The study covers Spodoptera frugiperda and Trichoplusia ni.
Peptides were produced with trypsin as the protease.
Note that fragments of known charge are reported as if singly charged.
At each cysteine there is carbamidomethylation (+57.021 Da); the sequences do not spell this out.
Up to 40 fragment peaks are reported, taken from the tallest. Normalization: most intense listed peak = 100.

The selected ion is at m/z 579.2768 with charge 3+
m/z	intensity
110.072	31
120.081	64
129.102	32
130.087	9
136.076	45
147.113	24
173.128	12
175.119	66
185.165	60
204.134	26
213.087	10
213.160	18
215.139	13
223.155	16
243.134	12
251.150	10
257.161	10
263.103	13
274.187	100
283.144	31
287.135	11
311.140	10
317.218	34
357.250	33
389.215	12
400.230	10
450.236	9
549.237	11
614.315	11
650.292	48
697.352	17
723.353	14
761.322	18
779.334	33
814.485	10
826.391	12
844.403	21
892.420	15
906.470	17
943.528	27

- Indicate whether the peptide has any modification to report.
  No modification to report.

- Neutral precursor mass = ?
  M = (m/z − 1.00728) × 3 = 1734.809 Da.

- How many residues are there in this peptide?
  14 residues.

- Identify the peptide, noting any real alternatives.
  * KQDLETELETCDVR (0.99)

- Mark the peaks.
  175.12 → y1
274.19 → y2
389.22 → y3
650.29 → y5
779.33 → y6
892.42 → y7
257.16 → b2
614.32 → b5
844.40 → b7
761.32 → y6-H2O
120.08 → b2-H2O++
697.35 → b6-H2O
826.39 → b7-H2O
215.14 → int. LE-CO
243.13 → int. LE

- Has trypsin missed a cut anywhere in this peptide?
  Yes, 1: after K1.

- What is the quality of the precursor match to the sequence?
  The mass error is -0.5 ppm, as the calculated m/z is 579.2771.